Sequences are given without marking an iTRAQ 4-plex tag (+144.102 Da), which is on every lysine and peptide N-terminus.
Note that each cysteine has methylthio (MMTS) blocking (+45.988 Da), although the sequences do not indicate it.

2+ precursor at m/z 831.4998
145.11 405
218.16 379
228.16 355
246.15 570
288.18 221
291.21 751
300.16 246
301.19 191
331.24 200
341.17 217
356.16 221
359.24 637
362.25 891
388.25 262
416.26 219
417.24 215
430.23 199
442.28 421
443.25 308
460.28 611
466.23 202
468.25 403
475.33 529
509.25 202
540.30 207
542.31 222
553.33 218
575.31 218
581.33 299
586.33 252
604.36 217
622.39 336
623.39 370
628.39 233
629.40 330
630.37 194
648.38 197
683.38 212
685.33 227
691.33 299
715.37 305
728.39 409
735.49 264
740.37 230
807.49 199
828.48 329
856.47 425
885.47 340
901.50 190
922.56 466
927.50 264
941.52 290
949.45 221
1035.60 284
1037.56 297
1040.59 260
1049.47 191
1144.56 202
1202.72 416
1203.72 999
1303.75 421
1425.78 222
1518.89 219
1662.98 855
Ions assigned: 291.21 y1+, 362.25 y2+, 475.33 y3+, 622.39 y4+, 735.49 y5+, 553.33 y9++, 1202.72 y10+, 1303.75 y11+, 246.15 b1+, 359.24 b2+, 460.28 b3+, 628.39 b5+, 856.47 b7+, 1040.59 b9+, 442.28 b3-H2O+, 218.16 a1+, 331.24 a2+
ID: TITPAIDALFIAK, 0.99
PTMs: only the fixed ones; Theoretical neutral mass: 1661.0007 Da; Precursor mass error: -9.4 ppm; Bonds covered: 11 of 12; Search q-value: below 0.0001; Neutral mass: 1660.985 Da

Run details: Organism(s): Acidithiobacillus ferrooxidans ATCC 53993. Conditions of this sample: strain: ATCC 53993; material: cells; itraq mix: control (114), adapted to 100 mM CdSO4 (115), 60 min shock in 75 mM CdSO4 (116). Protein digestion was performed with trypsin. Mass spectrometer used: TripleTOF 5600.